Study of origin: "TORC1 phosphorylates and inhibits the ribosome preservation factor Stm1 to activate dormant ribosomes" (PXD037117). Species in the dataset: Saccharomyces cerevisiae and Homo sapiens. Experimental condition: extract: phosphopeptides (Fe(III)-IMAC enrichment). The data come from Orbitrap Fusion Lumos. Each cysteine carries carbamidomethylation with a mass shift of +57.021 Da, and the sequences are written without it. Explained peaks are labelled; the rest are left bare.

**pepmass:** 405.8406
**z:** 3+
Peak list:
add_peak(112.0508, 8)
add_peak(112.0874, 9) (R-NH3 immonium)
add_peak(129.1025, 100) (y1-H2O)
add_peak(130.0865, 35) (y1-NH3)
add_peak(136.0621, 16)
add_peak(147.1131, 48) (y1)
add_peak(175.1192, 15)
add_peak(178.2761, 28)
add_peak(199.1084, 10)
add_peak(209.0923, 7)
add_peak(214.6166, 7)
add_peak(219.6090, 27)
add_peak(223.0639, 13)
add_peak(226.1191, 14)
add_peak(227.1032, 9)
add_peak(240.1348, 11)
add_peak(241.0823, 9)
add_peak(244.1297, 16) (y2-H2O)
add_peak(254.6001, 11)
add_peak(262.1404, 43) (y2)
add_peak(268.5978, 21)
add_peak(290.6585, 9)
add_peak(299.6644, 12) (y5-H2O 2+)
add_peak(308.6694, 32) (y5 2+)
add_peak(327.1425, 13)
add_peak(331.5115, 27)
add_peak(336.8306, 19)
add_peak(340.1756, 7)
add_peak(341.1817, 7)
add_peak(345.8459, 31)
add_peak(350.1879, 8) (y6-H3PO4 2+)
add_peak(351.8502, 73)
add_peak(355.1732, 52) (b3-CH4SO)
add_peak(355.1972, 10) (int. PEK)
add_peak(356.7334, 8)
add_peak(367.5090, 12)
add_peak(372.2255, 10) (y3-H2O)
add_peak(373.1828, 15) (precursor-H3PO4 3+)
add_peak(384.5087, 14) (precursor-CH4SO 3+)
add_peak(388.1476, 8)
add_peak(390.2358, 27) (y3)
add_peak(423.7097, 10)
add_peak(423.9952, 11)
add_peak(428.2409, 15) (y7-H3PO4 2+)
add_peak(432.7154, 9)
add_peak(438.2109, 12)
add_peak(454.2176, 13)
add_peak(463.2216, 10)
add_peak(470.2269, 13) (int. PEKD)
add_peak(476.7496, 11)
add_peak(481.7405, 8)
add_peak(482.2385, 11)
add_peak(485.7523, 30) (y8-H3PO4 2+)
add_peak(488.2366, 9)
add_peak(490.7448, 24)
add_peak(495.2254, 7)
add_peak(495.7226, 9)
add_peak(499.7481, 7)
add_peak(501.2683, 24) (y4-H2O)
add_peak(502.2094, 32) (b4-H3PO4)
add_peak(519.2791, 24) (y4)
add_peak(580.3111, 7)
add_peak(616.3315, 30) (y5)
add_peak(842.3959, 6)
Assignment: M[Oxidation]DRT[Phospho]PEKDK
How sure: confident
Mods: oxidation on M1 and phosphorylation on T4
Share of listed intensity explained: 51%
Cleavages seen: 5 of 8
Neutral mass: 1214.500 Da